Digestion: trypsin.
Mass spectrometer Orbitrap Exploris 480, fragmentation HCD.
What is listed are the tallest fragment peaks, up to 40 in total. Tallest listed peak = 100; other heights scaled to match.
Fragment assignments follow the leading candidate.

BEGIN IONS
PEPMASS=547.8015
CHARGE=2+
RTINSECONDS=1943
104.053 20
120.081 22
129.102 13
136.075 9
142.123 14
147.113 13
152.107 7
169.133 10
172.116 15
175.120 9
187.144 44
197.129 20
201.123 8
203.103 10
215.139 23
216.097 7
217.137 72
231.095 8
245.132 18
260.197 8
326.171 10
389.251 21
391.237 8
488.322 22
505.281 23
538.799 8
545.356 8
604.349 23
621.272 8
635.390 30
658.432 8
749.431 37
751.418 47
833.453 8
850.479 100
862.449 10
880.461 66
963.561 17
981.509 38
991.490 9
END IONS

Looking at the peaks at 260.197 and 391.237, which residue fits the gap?
The peaks are 131.040 apart, matching methionine (M) with residue mass 131.040.

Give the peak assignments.
y1 +K 147.113
y2 +I 260.197
y3 +M 391.237
y4 +N 505.281
y5 +V 604.349
y6 +F 751.418
y7 +E 880.461
y8 +T 981.509
b2 +LT 215.139
y1-H2O 129.102
y7-H2O 862.449
b2-H2O 197.129
b3-H2O 326.171
a2 187.144
prec-H2O++ 538.799
int. MI-CO 217.137
int. MI 245.132
immonium M 104.053
immonium F 120.081

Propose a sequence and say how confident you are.
LTEFVNMIK
Confidence in the match: confident

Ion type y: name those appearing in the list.
y1, y2, y3, y4, y5, y6, y7 and y8.

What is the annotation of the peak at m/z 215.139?
The peak at m/z 215.139 belongs to b2, i.e. the first 2 residues (LT), charge 1+.